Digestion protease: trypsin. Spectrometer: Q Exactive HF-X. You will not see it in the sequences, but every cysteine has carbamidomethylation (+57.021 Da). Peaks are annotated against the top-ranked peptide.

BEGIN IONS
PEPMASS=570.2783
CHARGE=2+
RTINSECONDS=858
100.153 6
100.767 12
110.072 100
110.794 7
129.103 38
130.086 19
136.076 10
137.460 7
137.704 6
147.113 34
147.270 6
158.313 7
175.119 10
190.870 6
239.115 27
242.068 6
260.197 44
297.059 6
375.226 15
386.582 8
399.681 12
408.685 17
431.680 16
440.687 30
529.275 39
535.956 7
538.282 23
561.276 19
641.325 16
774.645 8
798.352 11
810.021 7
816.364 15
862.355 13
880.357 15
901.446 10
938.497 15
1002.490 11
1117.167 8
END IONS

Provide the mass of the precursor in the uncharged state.
A neutral mass of 1138.542 Da follows from (m/z − 1.00728) × 2.

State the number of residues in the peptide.
9 residues long.

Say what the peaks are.
  110.072 Imm-H
  260.197 y2
  129.103 y1-H2O
  147.113 y1
  440.687 b7^2
  239.115 b2
  538.282 parent-CH4SO^2
  561.276 parent-H2O^2
  130.086 y1-NH3
  431.680 b7-H2O^2
  641.325 y5
  816.364 b7-CH4SO
  938.497 y8-CH4SO
  375.226 y3
  880.357 b7
  862.355 b7-H2O
  1002.490 y8
  901.446 y7

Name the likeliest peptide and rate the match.
1. HTM(+15.99)LHEDLK [99%]

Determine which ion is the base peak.
m/z 110.072 is identified as Imm-H, representing the immonium ion of histidine.

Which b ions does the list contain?
b2 and b7.